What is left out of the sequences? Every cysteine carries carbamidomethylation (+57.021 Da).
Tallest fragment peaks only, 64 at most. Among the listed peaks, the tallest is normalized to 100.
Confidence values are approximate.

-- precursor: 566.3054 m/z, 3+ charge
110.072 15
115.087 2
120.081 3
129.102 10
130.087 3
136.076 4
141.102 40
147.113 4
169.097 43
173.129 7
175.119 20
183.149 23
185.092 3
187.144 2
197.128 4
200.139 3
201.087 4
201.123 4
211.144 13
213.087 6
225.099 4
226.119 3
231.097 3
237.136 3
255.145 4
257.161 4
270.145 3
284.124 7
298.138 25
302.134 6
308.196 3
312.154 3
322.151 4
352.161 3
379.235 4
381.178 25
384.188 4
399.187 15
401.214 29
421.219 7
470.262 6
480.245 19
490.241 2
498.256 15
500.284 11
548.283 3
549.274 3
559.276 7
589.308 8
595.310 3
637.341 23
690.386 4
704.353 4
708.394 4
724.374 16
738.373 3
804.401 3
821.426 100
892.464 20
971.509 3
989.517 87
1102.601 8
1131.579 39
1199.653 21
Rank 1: PAETVPLPAPSHVPER
Reliability: very high
Other candidates: none
Mods: none
Calculated monoisotopic mass: 1695.8944 Da
Precursor error: -0.0 ppm
Share of listed intensity explained: 86%
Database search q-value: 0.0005
Precursor neutral mass: 1695.894 Da
Order not fixed by the main ion series: P1-A2, P14-E15
Labelled peaks: y7 821.426; y9 989.517; b2 169.097; a2 141.102; y3 401.214; b3 298.138; b4-H2O 381.178; internal-PL-CO 183.149; y5 637.341; y11 1199.653; y1 175.119; y8 892.464; b5-H2O 480.245; y6 724.374; b4 399.187; b5 498.256; imm. H 110.072; internal-PL 211.144; y4 500.284; internal-PAPSHV 589.308; y10 1102.601; internal-AET-H2O 284.124; internal-TV-CO 173.129; internal-PSHV 421.219; a5 470.262; internal-ET-H2O 213.087; internal-AET 302.134; internal-PSH 322.151; b7-H2O 690.386; internal-SH 225.099; b7 708.394; internal-AE 201.087; y3-NH3 384.188; internal-VP 197.128; internal-PLPA 379.235; internal-TV 201.123; internal-ET 231.097; a3 270.145; internal-HV 237.136; y7-NH3 804.401; internal-PS 185.092; internal-PLP 308.196; y9-H2O 971.509; b6 595.310; internal-PAPSH 490.241

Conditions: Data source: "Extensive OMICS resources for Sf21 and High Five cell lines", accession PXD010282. The study's record names Spodoptera frugiperda and Trichoplusia ni. Enzyme: trypsin. Fragments with a clear isotope pattern were recalculated as singly charged ions.